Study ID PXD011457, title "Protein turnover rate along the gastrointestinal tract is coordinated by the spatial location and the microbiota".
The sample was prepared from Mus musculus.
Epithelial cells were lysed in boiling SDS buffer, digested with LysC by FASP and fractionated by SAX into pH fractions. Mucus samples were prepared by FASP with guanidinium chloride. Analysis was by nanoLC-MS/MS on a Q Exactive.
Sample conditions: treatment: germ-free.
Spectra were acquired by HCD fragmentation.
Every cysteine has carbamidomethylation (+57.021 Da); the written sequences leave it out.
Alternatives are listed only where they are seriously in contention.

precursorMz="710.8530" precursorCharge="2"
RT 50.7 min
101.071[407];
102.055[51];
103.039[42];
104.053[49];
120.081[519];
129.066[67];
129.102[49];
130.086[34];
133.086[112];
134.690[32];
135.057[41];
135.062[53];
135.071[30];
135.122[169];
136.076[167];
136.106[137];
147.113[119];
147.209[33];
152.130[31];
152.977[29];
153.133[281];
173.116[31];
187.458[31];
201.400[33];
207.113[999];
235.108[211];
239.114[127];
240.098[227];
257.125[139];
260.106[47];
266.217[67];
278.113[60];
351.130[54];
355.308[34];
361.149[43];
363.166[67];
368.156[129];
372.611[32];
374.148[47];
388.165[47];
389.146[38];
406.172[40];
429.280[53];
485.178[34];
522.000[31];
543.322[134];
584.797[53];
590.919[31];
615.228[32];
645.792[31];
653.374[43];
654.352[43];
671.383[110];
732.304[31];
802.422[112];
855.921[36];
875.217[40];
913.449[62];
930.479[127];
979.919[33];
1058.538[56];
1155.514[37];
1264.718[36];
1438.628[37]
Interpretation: SFQQQMQNYLK[Label:13C(6)]
Confidence: very high
Mods: a heavy SILAC label on K11; Chemical formula: C56[13C]6H95N17O19S; Monoisotopic mass: 1419.6912 Da; Backbone bonds with an ion: 9 of 10; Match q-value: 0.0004; Protein: CD63 antigen (Cd63, P41731); Precursor neutral mass: 1419.691 Da
Assigned peaks: 153.13 y1 +K[Label:13C(6)]; 266.22 y2 +L; 429.28 y3 +Y; 543.32 y4 +N; 671.38 y5 +Q; 802.42 y6 +M; 930.48 y7 +Q; 1058.54 y8 +Q; 235.11 b2 +SF; 363.17 b3 +Q; 135.12 y1-H2O; 136.11 y1-NH3; 654.35 y5-NH3; 913.45 y7-NH3; 207.11 a2; 257.13 int. QQ; 260.11 int. QM; 278.11 int. NY; 374.15 int. MQN; 388.17 int. QQM; 406.17 int. QNY; 101.07 immonium Q; 104.05 immonium M; 120.08 immonium F; 136.08 immonium Y